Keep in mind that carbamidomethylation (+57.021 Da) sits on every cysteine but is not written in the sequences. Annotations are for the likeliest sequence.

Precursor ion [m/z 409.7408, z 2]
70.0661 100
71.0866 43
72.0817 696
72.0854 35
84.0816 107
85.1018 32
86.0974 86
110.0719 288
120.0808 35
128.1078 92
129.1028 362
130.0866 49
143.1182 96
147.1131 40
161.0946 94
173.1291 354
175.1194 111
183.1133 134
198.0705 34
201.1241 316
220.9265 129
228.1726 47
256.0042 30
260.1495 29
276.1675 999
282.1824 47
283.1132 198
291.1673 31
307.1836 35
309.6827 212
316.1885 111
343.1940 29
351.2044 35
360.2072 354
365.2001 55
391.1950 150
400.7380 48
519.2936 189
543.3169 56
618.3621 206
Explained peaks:
175.1194  y1 +R
276.1675  y2 +T
391.1950  y3 +D
519.2936  y4 +K
260.1495  y4++
618.3621  y5 +V
309.6827  y5++
360.2072  y6++ +T
201.1241  b2 +VT
543.3169  b5 +VKD
351.2044  y6-H2O++
183.1133  b2-H2O
282.1824  b3-H2O
173.1291  a2
400.7380  prec-H2O++
228.1726  internal VK
72.0817  imm(V)
84.0816  imm(K-NH3)
Best hit: VTVKDTR (near certain)
Mass error: +1.6 ppm | Cleavages seen: 6 of 6 | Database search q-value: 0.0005 | Neutral mass: 817.467 Da | Stretches of unproven order: none

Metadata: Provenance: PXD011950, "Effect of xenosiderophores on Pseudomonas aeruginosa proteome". organism=Pseudomonas aeruginosa PAO1. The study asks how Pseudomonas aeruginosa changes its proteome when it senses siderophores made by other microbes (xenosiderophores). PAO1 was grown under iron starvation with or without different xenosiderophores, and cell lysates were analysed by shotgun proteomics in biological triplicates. The peptides come from proteins digested with trypsin. Mass spectrometer: Q Exactive.